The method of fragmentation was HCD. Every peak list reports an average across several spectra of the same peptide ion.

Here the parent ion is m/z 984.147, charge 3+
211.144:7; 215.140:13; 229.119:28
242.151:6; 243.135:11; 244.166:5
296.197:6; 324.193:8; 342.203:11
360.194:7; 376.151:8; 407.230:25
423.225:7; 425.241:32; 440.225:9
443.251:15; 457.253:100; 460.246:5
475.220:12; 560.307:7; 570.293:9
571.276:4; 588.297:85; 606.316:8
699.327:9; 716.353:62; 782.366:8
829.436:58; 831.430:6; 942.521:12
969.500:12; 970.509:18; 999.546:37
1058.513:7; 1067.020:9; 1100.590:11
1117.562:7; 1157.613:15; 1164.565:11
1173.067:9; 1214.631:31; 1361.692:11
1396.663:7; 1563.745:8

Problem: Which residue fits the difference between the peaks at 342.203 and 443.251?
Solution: Observed difference: 101.048. Matching residue: threonine (T). Residue mass: 101.048.

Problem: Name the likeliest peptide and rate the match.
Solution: EVLTYPDPLGSSQSDFGGTGLLQMPNAR (0.99)

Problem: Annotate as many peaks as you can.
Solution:
211.14,internal-PL
215.14,internal-LT
229.12,b2
242.15,internal-LQ
324.19,b3-H2O
342.20,b3
376.15,internal-YPD
423.23,internal-PDPL
425.24,b4-H2O
440.23,y4-NH3
443.25,b4
457.25,y4
570.29,internal-PLGSSQ
588.30,y5
606.32,b5
699.33,y6-NH3
716.35,y6
829.44,y7
942.52,y8
999.55,y9
1058.51,y21-NH3 2+
1067.02,y21 2+
1100.59,y10
1157.61,y11
1164.57,y23-NH3 2+
1173.07,y23 2+
1214.63,y12
1361.69,y13
1563.75,y15